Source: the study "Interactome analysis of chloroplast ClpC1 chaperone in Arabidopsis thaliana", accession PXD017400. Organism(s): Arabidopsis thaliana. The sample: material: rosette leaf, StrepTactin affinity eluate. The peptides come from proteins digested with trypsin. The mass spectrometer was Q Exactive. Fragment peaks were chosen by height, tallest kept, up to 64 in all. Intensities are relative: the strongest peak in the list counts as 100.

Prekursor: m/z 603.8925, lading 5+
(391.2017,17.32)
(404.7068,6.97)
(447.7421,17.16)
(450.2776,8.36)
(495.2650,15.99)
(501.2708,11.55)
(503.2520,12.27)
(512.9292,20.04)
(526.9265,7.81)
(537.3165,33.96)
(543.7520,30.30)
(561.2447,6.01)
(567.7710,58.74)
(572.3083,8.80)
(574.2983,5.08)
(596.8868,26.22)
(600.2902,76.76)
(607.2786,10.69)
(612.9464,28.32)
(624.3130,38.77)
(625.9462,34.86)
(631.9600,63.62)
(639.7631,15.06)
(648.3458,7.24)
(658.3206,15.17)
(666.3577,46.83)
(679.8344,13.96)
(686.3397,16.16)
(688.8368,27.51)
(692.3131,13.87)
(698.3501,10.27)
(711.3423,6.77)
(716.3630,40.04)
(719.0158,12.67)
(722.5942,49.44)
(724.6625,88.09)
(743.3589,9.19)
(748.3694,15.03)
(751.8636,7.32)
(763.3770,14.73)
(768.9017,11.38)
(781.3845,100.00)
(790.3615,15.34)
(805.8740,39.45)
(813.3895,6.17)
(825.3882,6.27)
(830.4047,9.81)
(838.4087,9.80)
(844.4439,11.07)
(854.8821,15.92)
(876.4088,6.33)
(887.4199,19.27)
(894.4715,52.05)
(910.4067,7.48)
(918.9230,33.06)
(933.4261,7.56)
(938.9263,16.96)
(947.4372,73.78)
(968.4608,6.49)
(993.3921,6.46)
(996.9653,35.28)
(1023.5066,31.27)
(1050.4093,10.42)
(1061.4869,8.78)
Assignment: KGGLSTGDKPGGEH[Carbamidomethyl]AEEEGVEIDESKFR
Confidence in the match: unlikely, 10%
Competing matches: KGGLSTGDK[Carbamidomethyl]PGGEHAEEEGVEIDESKFR [unlikely, 5%]; KGGLSTGDKPGGE[Carbamidomethyl]HAEEEGVEIDESKFR [unlikely, 5%]; KGGLSTGDKPGGEHAEEE[Carbamidomethyl]GVEIDESKFR [unlikely, 5%]
Positional isomers that this scan does not fully resolve.
Precursor neutral mass: 3014.426 Da
Fragment matches (first sequence): {"391.2017": "y6++", "447.7421": "y7++", "450.2776": "y3+", "503.2520": "y8-H2O++", "526.9265": "b16+++", "537.3165": "y4+", "600.2902": "parent-H2O^5", "612.9464": "b18+++", "631.9600": "b19+++", "648.3458": "y5-H2O+", "666.3577": "y5+", "692.3131": "y18+++", "698.3501": "b8-H2O+", "716.3630": "b8+", "724.6625": "y19+++", "763.3770": "y6-H2O+", "781.3845": "y6+", "844.4439": "b9+", "887.4199": "y24+++", "894.4715": "y7+", "910.4067": "b18-NH3++", "918.9230": "b18++", "938.9263": "b19-NH3++", "947.4372": "b19++", "996.9653": "b20++", "1023.5066": "y8+", "1061.4869": "b21++"}